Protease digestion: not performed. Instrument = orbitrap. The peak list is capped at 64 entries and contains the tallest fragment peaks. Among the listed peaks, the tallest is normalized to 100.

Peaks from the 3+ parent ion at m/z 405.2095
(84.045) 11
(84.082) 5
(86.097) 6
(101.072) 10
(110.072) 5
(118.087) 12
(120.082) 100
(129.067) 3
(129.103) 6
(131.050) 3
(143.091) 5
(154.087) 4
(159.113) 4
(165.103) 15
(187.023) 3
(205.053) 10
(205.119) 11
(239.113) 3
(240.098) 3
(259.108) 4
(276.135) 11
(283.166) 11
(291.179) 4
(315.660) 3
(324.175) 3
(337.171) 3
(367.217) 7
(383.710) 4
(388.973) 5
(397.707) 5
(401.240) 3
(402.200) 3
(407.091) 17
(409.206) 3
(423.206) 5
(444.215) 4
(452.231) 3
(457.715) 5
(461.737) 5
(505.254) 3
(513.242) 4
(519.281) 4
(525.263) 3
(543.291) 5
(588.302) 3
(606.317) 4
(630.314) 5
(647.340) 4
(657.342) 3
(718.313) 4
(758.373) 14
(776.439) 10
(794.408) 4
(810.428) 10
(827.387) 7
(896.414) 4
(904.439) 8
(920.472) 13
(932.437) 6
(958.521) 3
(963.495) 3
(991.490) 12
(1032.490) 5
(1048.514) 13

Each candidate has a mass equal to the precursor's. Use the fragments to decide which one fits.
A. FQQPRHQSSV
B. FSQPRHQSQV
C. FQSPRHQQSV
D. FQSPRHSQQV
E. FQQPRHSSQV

The answer is FQQPRHQSSV, option A. How many b and y ions match? 9 for A, 1 for B, 4 for C, 2 for D and 6 for E.

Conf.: 0.99
Identified fragments: 118.087 (y1 +V) | 205.119 (y2 +S) | 810.428 (y7) | 276.135 (b2 +FQ) | 657.342 (b5 +QPR) | 794.408 (b6 +H) | 397.707 (b6++) | 461.737 (b7++ +Q) | 505.254 (b8++ +S) | 402.200 (y4-H2O) | 920.472 (y8-H2O) | 525.263 (y9-NH3++) | 259.108 (b2-NH3) | 991.490 (b8-H2O) | 519.281 (QPRH internal) | 84.045 (imm Q-NH3) | 101.072 (imm Q) | 110.072 (imm H) | 120.082 (imm F)